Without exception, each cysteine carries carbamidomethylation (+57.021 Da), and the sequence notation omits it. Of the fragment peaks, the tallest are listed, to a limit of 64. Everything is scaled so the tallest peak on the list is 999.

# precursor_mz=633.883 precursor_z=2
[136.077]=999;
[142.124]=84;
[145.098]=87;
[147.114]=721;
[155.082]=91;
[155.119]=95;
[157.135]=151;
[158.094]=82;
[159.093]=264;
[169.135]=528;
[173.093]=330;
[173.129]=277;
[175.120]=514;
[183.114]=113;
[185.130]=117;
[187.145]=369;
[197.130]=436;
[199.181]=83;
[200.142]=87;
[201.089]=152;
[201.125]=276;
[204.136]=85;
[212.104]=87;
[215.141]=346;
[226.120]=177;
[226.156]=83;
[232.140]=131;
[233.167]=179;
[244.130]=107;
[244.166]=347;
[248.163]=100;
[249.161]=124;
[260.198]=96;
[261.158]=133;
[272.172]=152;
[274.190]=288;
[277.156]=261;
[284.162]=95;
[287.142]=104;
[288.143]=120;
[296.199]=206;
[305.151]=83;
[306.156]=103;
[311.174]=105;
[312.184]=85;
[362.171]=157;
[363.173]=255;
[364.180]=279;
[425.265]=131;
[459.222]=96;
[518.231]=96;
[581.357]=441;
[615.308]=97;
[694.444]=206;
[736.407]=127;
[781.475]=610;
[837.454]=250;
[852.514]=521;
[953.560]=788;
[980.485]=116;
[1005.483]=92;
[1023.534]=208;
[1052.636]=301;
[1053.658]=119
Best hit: LTVTASLGVIHR
How sure: 99%
Calculated monoisotopic mass: 1265.7456 Da
Explained intensity: 35%
Backbone bonds with an ion: 9 of 11
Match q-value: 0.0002
Taxon: Bombyx mori
Measured neutral mass: 1265.751 Da
Residues whose order the peaks leave open: L1-T2, G8-V9
Peak assignments: [(158.094, "y1-NH3"), (175.120, "y1"), (187.145, "a2"), (197.130, "b2-H2O"), (215.141, "b2"), (296.199, "b3-H2O"), (312.184, "y2"), (425.265, "y3"), (581.357, "y5"), (694.444, "y6"), (781.475, "y7"), (852.514, "y8"), (953.560, "y9"), (1052.636, "y10")]

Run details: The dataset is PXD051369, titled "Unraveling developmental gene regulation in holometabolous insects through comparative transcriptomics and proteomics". Sample organism: Bombyx mori. The proteins were cleaved with trypsin. Instrument = Orbitrap Exploris 480; fragmentation = HCD.